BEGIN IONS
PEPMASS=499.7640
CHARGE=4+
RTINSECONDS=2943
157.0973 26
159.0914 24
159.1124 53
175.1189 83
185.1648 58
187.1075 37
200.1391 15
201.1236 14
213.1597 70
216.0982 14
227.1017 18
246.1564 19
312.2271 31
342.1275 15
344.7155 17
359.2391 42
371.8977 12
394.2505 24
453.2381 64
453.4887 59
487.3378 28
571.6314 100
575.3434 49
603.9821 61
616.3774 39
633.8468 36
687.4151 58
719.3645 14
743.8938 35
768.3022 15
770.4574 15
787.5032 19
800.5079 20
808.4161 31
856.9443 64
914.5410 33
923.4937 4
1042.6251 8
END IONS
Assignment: VSPPEDEEAKNLAEKLAR
Estimated probability: 0.99
Modified residues: none
Molecular formula: C85H142N24O31
Matched intensity: 65%
Bond coverage: 12 of 17
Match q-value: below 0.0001
Species: Mus musculus
Precursor neutral mass: 1995.027 Da
Peak identities: 175.1189 = y1, 246.1564 = y2, 359.2391 = y3, 487.3378 = y4, 616.3774 = y5, 687.4151 = y6, 914.5410 = y8, 371.8977 = y10+++, 743.8938 = y13++, 808.4161 = y14++, 856.9443 = y15++, 571.6314 = y15+++, 603.9821 = y16+++, 453.2381 = y16++++, 187.1075 = b2, 159.1124 = a2, 200.1391 = internal AK, 227.1017 = internal PE, 342.1275 = internal PED, 453.4887 = y16++++ isotope

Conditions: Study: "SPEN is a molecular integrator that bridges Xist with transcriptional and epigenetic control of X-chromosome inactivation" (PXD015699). Species: Mus musculus. Experimental condition: material: nuclear extract; extract: GFP-trap immunoprecipitate. Protease used: trypsin. Setup: Q Exactive HF-X, HCD.